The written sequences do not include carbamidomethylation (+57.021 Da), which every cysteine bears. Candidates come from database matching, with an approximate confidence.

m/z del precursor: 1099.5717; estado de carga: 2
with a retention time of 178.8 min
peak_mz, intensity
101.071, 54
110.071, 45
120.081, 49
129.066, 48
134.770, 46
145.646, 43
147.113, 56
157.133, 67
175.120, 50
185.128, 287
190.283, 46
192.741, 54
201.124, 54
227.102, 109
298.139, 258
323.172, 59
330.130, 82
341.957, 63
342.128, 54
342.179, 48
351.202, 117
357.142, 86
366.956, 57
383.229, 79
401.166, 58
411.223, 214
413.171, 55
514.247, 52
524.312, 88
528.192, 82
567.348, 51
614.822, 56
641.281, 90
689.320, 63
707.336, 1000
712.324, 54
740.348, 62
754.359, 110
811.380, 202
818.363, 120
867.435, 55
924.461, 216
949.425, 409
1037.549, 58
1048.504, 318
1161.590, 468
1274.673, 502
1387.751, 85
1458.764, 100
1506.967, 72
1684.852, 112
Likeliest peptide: LAVDDPEAILLVNQPGSDGFK
Probability correct: 99%
Modifications: none
Elemental formula: C98H156N24O33
Calculated mass: 2197.1267 Da
Source protein: FRAS1-related extracellular matrix protein 2 (FREM2, Q5SZK8)
Residues: 2974-2994
Species: Homo sapiens
Measured neutral mass: 2197.129 Da
Order taken from the database: L1-A2, V3-D5, P6-E7, N13-Q14, P15-D18, G19-F20
Fragment assignments: 101.07: Imm-Q, 120.08: Imm-F, 147.11: y1, 157.13: a2, 185.13: b2, 227.10: PE internal, 298.14: PEA internal, 330.13: VDD internal, 342.13: DPE internal, 342.18: VNQ internal, 351.20: y3, 357.14: PGSD internal, 401.17: AVDD internal, 411.22: PEAI internal, 514.25: b5, 689.32: y7-H2O, 707.34: y7, 740.35: b7, 811.38: b8, 818.36: y8-NH3, 924.46: b9, 949.43: y9, 1037.55: b10, 1048.50: y10, 1161.59: y11, 1274.67: y12, 1387.75: y13

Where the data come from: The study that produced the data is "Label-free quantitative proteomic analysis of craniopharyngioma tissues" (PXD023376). Sample: Homo sapiens. Frozen tumor tissue digested with trypsin; label-free nanoLC-MS/MS on Ultimate 3000 RSLC with EASY-Spray C18 50 cm column coupled to Q Exactive Plus, data-dependent top-15 HCD acquisition. The sample: material: tumor tissue; clinical group: adamantinomatous craniopharyngioma. Proteins were digested with trypsin. MS instrument: Q Exactive Plus | fragmentation: HCD.